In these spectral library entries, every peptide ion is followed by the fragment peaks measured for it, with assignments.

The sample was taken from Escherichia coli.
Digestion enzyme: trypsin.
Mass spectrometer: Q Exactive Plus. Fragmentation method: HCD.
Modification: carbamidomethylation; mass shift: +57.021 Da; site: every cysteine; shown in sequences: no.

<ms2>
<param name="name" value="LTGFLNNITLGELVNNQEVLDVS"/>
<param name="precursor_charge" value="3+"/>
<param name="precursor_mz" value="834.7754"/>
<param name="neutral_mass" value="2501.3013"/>
<MZ>185.165 187.072 187.108 187.143 205.118 215.103 215.138 229.093 229.118 243.108 258.108 272.172 300.154 328.188 357.143 372.151 391.233 419.228 469.165 471.218 478.761 486.193 514.290 532.310 535.306 551.211 567.269 568.236 572.820 585.262 629.331 637.344 667.305 681.319 698.347 699.334 742.385 743.369 760.400 780.391 796.344 813.374 839.425 855.461 856.457 867.381 873.482 884.414 895.413 912.443 939.491 956.517 974.527 977.497 1052.575 1069.602 1087.614 1098.550 1144.631 1255.665 1256.656 1273.676 1386.761 1485.832</MZ>
<RelativeIntensity>17 30 100 19 53 45 31 17 51 16 18 20 34 44 19 20 18 20 19 17 24 58 16 20 21 15 15 28 18 56 16 14 15 24 28 22 15 53 41 15 17 30 17 21 43 24 66 25 21 32 19 47 41 16 18 36 41 15 20 19 26 71 27 16</RelativeIntensity>
<ion>"" "int. GE" "y2-H2O+" "a2+" "y2+" "int. DV" "b2+" "int. NN" "int. EV" "int. NQ" "int. QE" "" "int. LGE" "int. VLD" "" "int. NQE" "a4+" "b4+" "" "int. NQEV" "" "int. NNQE" "y5-H2O+" "b5+" "" "" "" "" "" "" "b6-NH3+" "" "" "" "" "" "b7-H2O+" "b7-NH3+" "b7+" "" "" "" "" "" "b8-NH3+" "" "b8+" "" "" "" "" "b9-H2O+" "b9+" "" "" "b10-H2O+" "b10+" "y10-H2O+" "b11+" "b12-H2O+" "b12-NH3+" "b12+" "b13+" "b14+"</ion>
</ms2>
Confidence in the match: almost certain